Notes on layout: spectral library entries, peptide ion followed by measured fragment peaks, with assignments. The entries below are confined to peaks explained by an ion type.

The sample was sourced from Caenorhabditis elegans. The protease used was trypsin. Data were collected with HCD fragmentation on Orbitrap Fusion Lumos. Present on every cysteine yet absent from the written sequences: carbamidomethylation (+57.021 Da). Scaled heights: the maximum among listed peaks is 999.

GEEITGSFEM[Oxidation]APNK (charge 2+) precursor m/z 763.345
	(159.077, 255) a2
	(187.072, 781) b2
	(197.129, 91) int IT-18
	(215.140, 209) int IT
	(316.116, 761) b3
	(358.211, 591) y3
	(429.251, 221) y4
	(530.250, 86) b5
	(576.287, 150) y5
	(705.324, 141) y6
	(788.397, 120) y7-64
	(852.396, 213) y7
	(932.453, 415) y9-64
	(939.429, 185) y8
	(996.453, 717) y9
	(1033.497, 479) y10-64
	(1097.500, 999) y10
	(1146.594, 112) y11-64
Certainty: very high, 99%

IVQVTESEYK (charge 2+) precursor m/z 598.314
	(129.103, 71) y1-18
	(147.114, 101) y1
	(185.166, 969) a2
	(200.140, 152) int VQ-28
	(213.161, 427) b2
	(228.135, 171) int VQ
	(310.178, 297) y2
	(341.220, 352) b3
	(369.667, 49) y6-18(2+)
	(378.676, 54) y6(2+)
	(421.212, 76) y3-18
	(440.294, 56) b4
	(483.236, 491) y8-18(2+)
	(526.255, 368) y4
	(533.258, 54) y9-17(2+)
	(637.284, 88) y5-18
	(655.299, 255) y5
	(756.346, 971) y6
	(855.414, 955) y7
	(965.466, 181) y8-18
	(966.450, 685) y8-17
	(983.474, 999) y8
	(1082.539, 245) y9
Certainty: very high, 99%

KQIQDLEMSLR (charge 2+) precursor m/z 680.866
	(175.120, 280) y1
	(239.150, 141) b2-18
	(240.135, 163) b2-17
	(242.151, 195) int QI
	(506.282, 136) y4
	(635.315, 136) y5
	(672.340, 845) parent-17(2+)
	(748.402, 402) y6
	(863.431, 365) y7
	(991.495, 546) y8
	(1104.577, 999) y9
	(1215.621, 242) y10-17
	(1232.644, 365) y10
Certainty: very high, 99%

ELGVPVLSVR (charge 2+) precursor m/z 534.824
	(169.134, 58) int VP-28
	(175.119, 71) y1
	(197.128, 106) int VP
	(201.123, 40) int LS
	(215.139, 132) a2
	(225.123, 104) b2-18
	(243.135, 52) b2
	(254.150, 69) int GVP
	(300.156, 141) b3
	(335.716, 51) y6(2+)
	(353.219, 120) int GVPV
	(474.303, 64) y4
	(670.426, 999) y6
	(795.458, 42) b8
	(826.512, 170) y8
Certainty: very high, 99%

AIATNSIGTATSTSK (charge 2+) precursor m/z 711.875
	(157.134, 531) a2
	(185.129, 472) b2
	(256.168, 153) b3
	(422.227, 88) y4
	(523.272, 125) y5
	(594.311, 113) y6
	(611.308, 125) y13-17(2+)
	(695.358, 119) y7
	(752.382, 999) y8
	(865.464, 391) y9
	(952.495, 296) y10
	(1048.534, 85) y11-18
	(1066.540, 301) y11
	(1167.586, 234) y12
	(1221.592, 103) y13-17
	(1238.632, 252) y13
Certainty: very high, 99%

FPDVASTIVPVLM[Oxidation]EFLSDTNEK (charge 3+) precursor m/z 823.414
	(120.081, 159) imm. F
	(147.113, 211) y1
	(169.134, 319) int VP-28
	(197.129, 488) int VP
	(261.127, 218) int LM[Oxidation]
	(310.212, 249) int IVP
	(383.194, 157) int PDVA
	(457.251, 391) int PVLM[Oxidation]
	(459.229, 230) b4
	(491.252, 319) y4
	(606.268, 292) y5
	(693.308, 999) y6
	(769.880, 250) y13(2+)
	(806.394, 522) y7
	(813.414, 411) b8-18
	(831.424, 246) b8
	(912.488, 177) b9-18
	(930.494, 781) b9
	(953.464, 690) y8
	(1064.509, 232) y9-18
	(1082.501, 686) y9
	(1126.616, 256) b11
	(1229.549, 237) y10
	(1342.619, 298) y11
	(1474.753, 249) y13-64
Certainty: very high, 99%